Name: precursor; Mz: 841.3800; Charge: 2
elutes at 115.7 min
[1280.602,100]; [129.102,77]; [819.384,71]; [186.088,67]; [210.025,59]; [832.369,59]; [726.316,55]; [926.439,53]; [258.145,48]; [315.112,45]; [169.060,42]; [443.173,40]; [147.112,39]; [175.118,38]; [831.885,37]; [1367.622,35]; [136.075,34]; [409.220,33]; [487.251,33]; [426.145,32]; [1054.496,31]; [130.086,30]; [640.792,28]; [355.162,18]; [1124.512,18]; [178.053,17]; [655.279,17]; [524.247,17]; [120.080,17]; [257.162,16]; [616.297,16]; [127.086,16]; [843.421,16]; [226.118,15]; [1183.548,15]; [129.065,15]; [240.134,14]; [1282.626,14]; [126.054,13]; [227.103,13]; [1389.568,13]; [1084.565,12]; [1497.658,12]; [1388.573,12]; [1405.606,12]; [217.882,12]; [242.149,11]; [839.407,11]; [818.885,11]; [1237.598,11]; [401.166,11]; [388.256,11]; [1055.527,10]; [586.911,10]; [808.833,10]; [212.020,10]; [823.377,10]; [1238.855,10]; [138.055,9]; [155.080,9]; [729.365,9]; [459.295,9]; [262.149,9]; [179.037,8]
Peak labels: 175.118: y1, 262.149: y2, 409.220: y3, 524.247: y4, 655.279: y5, 726.316: y6, 839.407: y7, 926.439: y8, 1054.496: y9, 1183.548: y10, 1280.602: y11, 640.792: y11++, 1367.622: y12, 186.088: b2, 169.060: b2-NH3, 832.369: prec-H2O++, 355.162: internal PEQ, 443.173: internal ESPE, 120.080: immonium F
Candidate sequences:
#1 GQESPEQSLAMDFSR, 0.99
Chemical formula: C69H108N20O27S
Calculated mass: 1680.7413 Da
Share of listed intensity explained: 43%
Protein: Microtubule-associated protein 1B (MAP1B, P46821)
Precursor neutral mass: 1680.745 Da

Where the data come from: Derived from Homo sapiens. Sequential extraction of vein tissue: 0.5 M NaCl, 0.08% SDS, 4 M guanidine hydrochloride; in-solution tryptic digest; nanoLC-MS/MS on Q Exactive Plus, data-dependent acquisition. Sample conditions: material: saphenous vein tissue; clinical group: varicose vein; extract: 4 M guanidine hydrochloride extract. The experiment used HCD for fragmentation.